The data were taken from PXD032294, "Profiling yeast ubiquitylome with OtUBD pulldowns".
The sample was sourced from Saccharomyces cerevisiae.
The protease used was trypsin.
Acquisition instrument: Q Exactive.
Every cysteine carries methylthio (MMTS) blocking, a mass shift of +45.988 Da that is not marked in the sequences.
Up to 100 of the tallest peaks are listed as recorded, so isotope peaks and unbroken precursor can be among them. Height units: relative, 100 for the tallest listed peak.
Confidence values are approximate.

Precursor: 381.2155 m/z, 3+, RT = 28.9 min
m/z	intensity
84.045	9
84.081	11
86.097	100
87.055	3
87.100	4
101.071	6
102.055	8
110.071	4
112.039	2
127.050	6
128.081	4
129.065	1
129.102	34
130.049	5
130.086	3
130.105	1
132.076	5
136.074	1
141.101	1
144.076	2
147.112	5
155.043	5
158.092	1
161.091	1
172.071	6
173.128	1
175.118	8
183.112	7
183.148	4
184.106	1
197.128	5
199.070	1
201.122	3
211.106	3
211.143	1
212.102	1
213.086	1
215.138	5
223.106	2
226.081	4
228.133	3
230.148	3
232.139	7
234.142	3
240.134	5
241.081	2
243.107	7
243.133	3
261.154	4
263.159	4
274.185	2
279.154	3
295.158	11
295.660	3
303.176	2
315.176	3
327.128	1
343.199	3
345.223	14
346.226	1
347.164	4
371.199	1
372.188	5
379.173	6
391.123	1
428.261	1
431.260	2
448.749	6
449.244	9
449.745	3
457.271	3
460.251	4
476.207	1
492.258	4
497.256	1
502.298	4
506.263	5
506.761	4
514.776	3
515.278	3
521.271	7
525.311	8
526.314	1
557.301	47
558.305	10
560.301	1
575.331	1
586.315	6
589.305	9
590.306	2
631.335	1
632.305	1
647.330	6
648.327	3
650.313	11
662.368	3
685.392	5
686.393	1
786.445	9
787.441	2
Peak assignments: 86.097 = Imm-L/I; 557.301 = y5; 345.223 = y3; 84.081 = Imm-K-NH3; 558.305 = y5 13C; 449.244 = y8-NH3(2+); 84.045 = Imm-Q-NH3; 786.445 = y7; 175.118 = y1; 243.107 = int NQ; 448.749 = y8-H2O(2+); 101.071 = Imm-Q; 506.263 = y9-NH3(2+); 685.392 = y6; 87.100 = Imm-L/I 13C; 460.251 = y4; 506.761 = y9-NH3(2+) 13C; 514.776 = y9(2+); 449.745 = y8-NH3(2+) 13C; 343.199 = y6(2+); 87.055 = Imm-N; 211.106 = b2-NH3; 230.148 = int TK; 228.133 = b2; 515.278 = y9(2+) 13C; 279.154 = y5(2+); 274.185 = y2; 686.393 = y6 13C; 346.226 = y3 13C; 213.086 = int PD; 158.092 = y1-NH3
Suggested sequence: LNQTKPDAVR, probability 99%
Molecular formula: C48H84N16O16 | Mass error: -0.4 ppm | Explained intensity: 52% | Taxon: Saccharomyces cerevisiae | Order taken from the database: none